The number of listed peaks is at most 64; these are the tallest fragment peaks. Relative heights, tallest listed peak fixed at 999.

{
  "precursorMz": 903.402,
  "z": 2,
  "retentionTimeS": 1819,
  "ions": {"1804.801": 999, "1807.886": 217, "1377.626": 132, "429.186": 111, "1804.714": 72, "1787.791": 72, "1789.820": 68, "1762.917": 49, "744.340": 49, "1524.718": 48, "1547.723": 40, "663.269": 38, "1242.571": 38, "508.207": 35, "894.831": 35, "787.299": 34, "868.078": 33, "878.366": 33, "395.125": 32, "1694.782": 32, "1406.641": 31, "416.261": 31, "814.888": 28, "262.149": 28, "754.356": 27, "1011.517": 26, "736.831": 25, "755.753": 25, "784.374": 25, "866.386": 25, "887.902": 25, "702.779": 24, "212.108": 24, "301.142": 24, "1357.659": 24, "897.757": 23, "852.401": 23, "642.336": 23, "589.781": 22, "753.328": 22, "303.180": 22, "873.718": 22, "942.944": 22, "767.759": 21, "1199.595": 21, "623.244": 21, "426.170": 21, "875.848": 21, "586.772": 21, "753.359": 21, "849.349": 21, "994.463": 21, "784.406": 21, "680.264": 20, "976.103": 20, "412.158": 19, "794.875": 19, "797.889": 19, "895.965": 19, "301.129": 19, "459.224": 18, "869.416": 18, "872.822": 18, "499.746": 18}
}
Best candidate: no peptide assigned
Precursor neutral mass: 1804.789 Da

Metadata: Species listed for the study: Saccharomyces cerevisiae and Escherichia coli str. K-12 substr. W3110. Sample conditions: extract: newly synthesised protein eluate (amino acid-blocked streptavidin beads). Proteolysis was carried out with trypsin. These spectra were measured on Bruker Daltonics timsTOF series.